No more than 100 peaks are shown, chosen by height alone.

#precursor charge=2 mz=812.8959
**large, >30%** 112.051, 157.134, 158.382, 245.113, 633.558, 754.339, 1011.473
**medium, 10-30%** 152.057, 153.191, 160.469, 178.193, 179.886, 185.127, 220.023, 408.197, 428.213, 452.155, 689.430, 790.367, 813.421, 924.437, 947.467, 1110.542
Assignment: AIAGDSVSGLGTGGM[+15.9949]STK [strong]
Modifications: oxidation on M15 | Molecular formula: C65H113N19O27S | Calculated monoisotopic mass: 1623.7774 Da | Precursor error: -0.1 ppm | Intensity explained: 44% | Cleavages seen: 6 of 17 | From protein: Glutamate 5-kinase (proB, P0A7B7) | Species: Escherichia coli | Order taken from the database: A1-I2, A3-D5, G9-L10, G11-K18
Fragment annotation:
* 754.339 = y8
* 924.437 = y10
* 1011.473 = y11
* 1110.542 = y12
* 185.127 = b2
* 428.213 = b5
* 157.134 = a2

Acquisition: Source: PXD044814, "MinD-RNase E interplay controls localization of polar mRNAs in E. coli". The origin of the sample is Escherichia coli. Sample conditions: strain: chi1488 (minicell-producing); material: minicells (cell poles); extract: anti-GFP pull-down of MS2-GFP-bound RNA, on-bead tryptic digest. The proteins had been digested by trypsin. Measurements were performed with Q Exactive Plus as the instrument. Fragments with a clear isotope pattern were recalculated as singly charged ions.